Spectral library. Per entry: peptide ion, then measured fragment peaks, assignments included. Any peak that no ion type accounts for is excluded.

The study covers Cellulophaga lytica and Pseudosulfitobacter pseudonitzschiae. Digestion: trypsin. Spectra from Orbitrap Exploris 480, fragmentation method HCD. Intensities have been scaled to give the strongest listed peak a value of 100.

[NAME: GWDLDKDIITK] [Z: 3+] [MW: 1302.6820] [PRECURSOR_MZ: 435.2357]
MZ  Relative [%]  Annotation
129.10  46.42  y1-H2O
130.09  13.99  y1-NH3
147.11  31.32  y1
159.09  12.53  immonium W
216.11  70.74  a2
230.15  7.36  y2-H2O
244.11  36.94  b2
248.16  36.21  y2
359.23  6.61  y6++
361.25  12.79  y3
416.74  21.00  y7++
472.24  6.36  DLDK internal
473.29  29.67  y8++
474.33  8.78  y4
521.79  6.46  y9-H2O++
530.80  100.00  y9++
589.36  20.25  y5
717.45  14.83  y6
830.37  6.13  b7
832.48  34.99  y7
//
Assignment confidence: 0.99

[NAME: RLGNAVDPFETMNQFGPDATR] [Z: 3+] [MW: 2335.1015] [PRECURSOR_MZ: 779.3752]
MZ  Relative [%]  Annotation
101.07  11.97  immonium Q
104.05  10.64  immonium M
120.08  21.41  immonium F
276.17  11.99  y2
347.20  12.03  y3
412.23  18.83  b8++
503.24  10.08  y9++
512.30  10.44  b5
550.28  9.43  b10++
559.28  25.00  y5
600.80  14.58  b11++
611.36  24.18  b6
616.31  83.16  y6
726.39  100.00  b7
763.37  72.27  y7
787.38  12.27  b14++
891.44  17.95  y8
970.51  28.12  b9
1005.48  46.74  y9
1099.56  34.09  b10
1136.51  10.57  y10
1182.59  10.06  b11-H2O
1237.57  11.83  y11
1331.64  12.14  b12
//
Assignment confidence: 0.99

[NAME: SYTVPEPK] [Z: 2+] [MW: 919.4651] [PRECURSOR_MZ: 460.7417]
MZ  Relative [%]  Annotation
129.10  90.89  y1-H2O
130.09  20.22  y1-NH3
136.08  52.12  immonium Y
147.11  50.61  y1
223.11  100.00  a2
226.16  8.33  y2-H2O
244.17  63.53  y2
251.10  16.15  b2
334.14  13.44  b3-H2O
352.15  7.12  b3
451.74  5.95  prec-H2O++
470.26  81.40  y4
569.33  14.85  y5
670.38  49.44  y6
//
Assignment confidence: 0.99

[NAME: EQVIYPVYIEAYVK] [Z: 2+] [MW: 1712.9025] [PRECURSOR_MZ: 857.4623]
MZ  Relative [%]  Annotation
102.06  4.88  a1
129.10  24.37  y1-H2O
130.09  4.05  y1-NH3
136.08  10.81  immonium Y
147.11  8.34  y1
185.17  5.15  VI-CO internal
213.16  5.85  VI internal
228.13  7.52  QV internal
240.10  29.88  b2-H2O
241.08  4.41  b2-NH3
258.11  55.27  b2
339.17  52.98  b3-H2O
357.18  45.43  b3
360.19  9.13  YPV internal
452.25  16.78  b4-H2O
470.26  12.98  b4
473.27  6.82  VIYP internal
477.24  3.82  YIEA internal
480.28  8.14  y4
541.30  9.44  y9++
602.32  9.51  PVYIE internal
609.33  9.47  y5
622.83  5.53  y10++
673.35  17.04  PVYIEA internal
885.47  15.38  y7
984.54  7.57  y8
1081.59  100.00  y9
1244.66  58.35  y10
1357.74  24.24  y11
1456.81  13.79  y12
//
Assignment confidence: 0.99

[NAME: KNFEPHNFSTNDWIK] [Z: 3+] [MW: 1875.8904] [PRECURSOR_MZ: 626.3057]
MZ  Relative [%]  Annotation
102.05  10.57  immonium E
110.07  32.39  immonium H
120.08  16.94  immonium F
129.10  100.00  y1-H2O
130.09  23.72  y1-NH3
147.11  37.35  y1
159.09  35.23  immonium W
260.20  14.25  y2
349.16  10.10  PHN internal
377.19  23.19  b6++
391.16  9.77  NFE internal
434.21  33.90  b7++
446.28  14.67  y3
519.25  18.77  b4
616.31  11.36  b5
631.30  14.91  y10++
671.31  9.41  y11-NH3++
675.35  9.02  y5
679.83  50.89  y11++
716.32  35.07  b12++
735.35  12.30  b6-H2O
753.36  13.43  b6
776.39  9.87  y6
817.89  13.04  y13++
863.43  34.37  y7
866.40  12.80  y14-NH3++
874.91  16.96  y14++
1010.49  34.65  y8
1124.54  30.94  y9
1358.66  12.44  y11
//
Assignment confidence: 0.99

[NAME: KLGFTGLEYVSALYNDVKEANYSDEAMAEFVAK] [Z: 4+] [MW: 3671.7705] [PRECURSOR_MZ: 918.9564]
MZ  Relative [%]  Annotation
102.06  9.04  immonium E
120.08  16.36  immonium F
129.10  37.13  y1-H2O
136.08  100.00  immonium Y
218.15  15.74  y2
245.08  11.74  DE internal
317.22  9.94  y3
393.14  13.32  YND internal
464.29  17.89  y4
589.32  18.68  b11-H2O++
593.34  11.87  y5
598.33  17.61  b11++
624.83  15.78  b12-H2O++
633.85  14.40  b12++
664.37  39.62  y6
717.44  9.83  b7
795.41  51.33  y7
846.48  27.90  b8
866.45  38.81  y8
995.48  20.71  y9
1009.53  32.09  b9
1064.56  16.68  b19++
1100.07  27.04  b20++
1108.60  14.93  b10
1110.52  26.01  y10
1147.53  28.66  y20++
1157.10  22.21  b21++
1157.61  41.97  b21++ isotope
1197.55  33.24  y11
1266.67  30.96  b12
1283.10  15.85  y23++
//
Assignment confidence: 0.99